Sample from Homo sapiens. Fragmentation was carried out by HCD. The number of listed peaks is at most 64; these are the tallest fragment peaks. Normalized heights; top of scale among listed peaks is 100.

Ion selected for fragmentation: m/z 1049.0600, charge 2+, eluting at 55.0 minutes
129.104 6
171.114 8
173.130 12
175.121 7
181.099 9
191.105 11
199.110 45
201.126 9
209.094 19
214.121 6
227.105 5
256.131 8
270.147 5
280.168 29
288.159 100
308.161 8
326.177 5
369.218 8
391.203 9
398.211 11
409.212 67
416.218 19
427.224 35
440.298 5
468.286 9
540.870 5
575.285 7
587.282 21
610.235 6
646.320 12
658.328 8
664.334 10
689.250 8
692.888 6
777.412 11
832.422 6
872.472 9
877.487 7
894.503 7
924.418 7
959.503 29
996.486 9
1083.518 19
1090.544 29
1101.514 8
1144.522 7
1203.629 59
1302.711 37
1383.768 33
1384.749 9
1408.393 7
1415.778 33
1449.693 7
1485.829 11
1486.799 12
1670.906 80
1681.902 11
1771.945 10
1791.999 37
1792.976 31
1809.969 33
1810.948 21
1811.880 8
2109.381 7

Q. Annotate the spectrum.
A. 191.11 is y2 +TA; 288.16 is y3 +P; 416.22 is y4 +Q; 872.47 is y8; 959.50 is y9 +S; 1090.54 is y10 +M; 1203.63 is y11 +L; 1302.71 is y12 +V; 1415.78 is y13 +L; 1670.91 is y16 +PSA; 1771.95 is y17 +T; 227.11 is b2 +EP; 326.18 is b3 +V; 427.22 is b4 +T; 894.50 is b9; 1681.90 is b16; 1809.97 is b17 +Q; 270.15 is y3-H2O; 398.21 is y4-H2O; 877.49 is y17-H2O(2+); 209.09 is b2-H2O; 308.16 is b3-H2O; 409.21 is b4-H2O; 664.33 is b7-H2O; 777.41 is b8-H2O; 199.11 is a2; 173.13 is VT-CO internal; 201.13 is VT internal; 214.12 is NV internal; 256.13 is PSA internal; 369.22 is PSAL internal; 468.29 is PSALV internal

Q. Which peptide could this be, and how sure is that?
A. EPVTPSALVLMSRSNVQPTA - firm, 99%

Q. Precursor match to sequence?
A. Using the theoretical m/z of 1049.0541, one obtains an error of +5.7 ppm.